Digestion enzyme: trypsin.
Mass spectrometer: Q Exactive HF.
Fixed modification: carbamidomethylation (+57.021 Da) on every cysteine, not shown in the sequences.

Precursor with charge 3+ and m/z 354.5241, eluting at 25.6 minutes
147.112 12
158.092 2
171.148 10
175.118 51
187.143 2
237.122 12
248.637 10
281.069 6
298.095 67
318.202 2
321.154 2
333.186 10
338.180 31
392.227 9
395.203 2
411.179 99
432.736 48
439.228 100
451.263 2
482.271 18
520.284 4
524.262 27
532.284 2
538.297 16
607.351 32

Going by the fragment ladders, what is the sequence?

Converting the precursor at m/z 354.5241 (3+) to neutral mass gives 1060.550 Da.

Here is the y series, read from the C-terminus and starting from water plus a proton (19.018):
y1 175.118: +156.100 = R
y2 338.180: +163.062 = Y
y3 439.228: +101.048 = T
y4 538.297: +99.069 = V
Subtract the last y ion from the whole peptide (MH+): 523.26 = a stretch of undetermined residues

Reading the b ions from the N-terminus, with a proton (1.007) as the start:
b2 298.095: +297.088 = a gap that fits C(+57.02) + H (order open)
b3 411.179: +113.084 = L/I
b4 524.262: +113.083 = L/I

What the steps support is {297.088}LLVTYR; they leave the rest open. Leu and Ile weigh the same, so both are written L.

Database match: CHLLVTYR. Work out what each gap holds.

C[+57.0215]H weighs 297.090, for the gap of 297.088.
The peptide's calculated mass is 1060.549 Da.

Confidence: high
Peak identities: y1-NH3+ 158.092; y1+ 175.118; b2+ 298.095; y2-NH3+ 321.154; y2+ 338.180; b3+ 411.179; y3+ 439.228; y7++ 451.263; y4-H2O+ 520.284; b4+ 524.262; y4+ 538.297